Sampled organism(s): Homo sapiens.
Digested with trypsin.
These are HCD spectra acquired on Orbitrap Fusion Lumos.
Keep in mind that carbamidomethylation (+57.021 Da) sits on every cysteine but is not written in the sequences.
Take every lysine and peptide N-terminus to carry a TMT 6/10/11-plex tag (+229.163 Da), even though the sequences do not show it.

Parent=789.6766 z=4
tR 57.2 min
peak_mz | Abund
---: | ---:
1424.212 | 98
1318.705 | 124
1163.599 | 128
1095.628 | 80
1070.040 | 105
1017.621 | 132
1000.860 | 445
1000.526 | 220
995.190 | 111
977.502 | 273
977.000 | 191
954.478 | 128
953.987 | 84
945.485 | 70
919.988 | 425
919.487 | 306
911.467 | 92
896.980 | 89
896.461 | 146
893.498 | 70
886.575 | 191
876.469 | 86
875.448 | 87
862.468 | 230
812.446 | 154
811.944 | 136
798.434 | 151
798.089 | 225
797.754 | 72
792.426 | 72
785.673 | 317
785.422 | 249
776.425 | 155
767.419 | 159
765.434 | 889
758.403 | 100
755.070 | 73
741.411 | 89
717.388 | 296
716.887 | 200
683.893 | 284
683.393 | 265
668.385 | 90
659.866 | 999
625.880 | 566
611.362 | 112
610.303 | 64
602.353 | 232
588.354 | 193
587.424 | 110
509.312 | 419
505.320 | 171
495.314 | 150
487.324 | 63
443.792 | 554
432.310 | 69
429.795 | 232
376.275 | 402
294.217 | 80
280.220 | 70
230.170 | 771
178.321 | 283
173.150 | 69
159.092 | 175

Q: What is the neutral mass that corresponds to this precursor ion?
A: First m/z − 1.00728, then × 4: 3154.677 Da.

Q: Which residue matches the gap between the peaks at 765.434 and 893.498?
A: The gap is 128.064, which matches glutamine (Q), residue mass 128.059.

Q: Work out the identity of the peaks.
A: y1+ +K at 376.275 | y2+ +E at 505.320 | y3+ +Y at 668.385 | y4+ +P at 765.434 | y5+ +Q at 893.498 | y6++ +K at 625.880 | y7++ +D at 683.393 | y9++ +AD at 776.425 | y10++ +A at 811.944 | y11++ +T at 862.468 | y12++ +N at 919.487 | y13++ +N(+0.98) at 977.000 | y14++ +W at 1070.040 | b1+ +K at 587.424 | b1++ at 294.217 | b4+ +LGE at 886.575 | b4++ at 443.792 | b5+ +M at 1017.621 | b5++ at 509.312 | b6++ +W at 602.353 | b7++ +N(+0.98) at 659.866 | b8++ +N at 716.887 | b9++ +T at 767.419 | b14+++ at 755.070 | b15+++ +Q at 797.754 | y5-NH3+ at 876.469 | b9-H2O++ at 758.403 | prec-NH3++++ at 785.422 | Imm-W at 159.092 | tag ion at 230.170 | y7++ isotope at 683.893 | b8++ isotope at 717.388 | prec-NH3++++ isotope at 785.673 | y10++ isotope at 812.446 | y12++ isotope at 919.988 | y13++ isotope at 977.502

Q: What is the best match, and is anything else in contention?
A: KLGEMWN(+0.98)NTAADDKQPYEK (98%)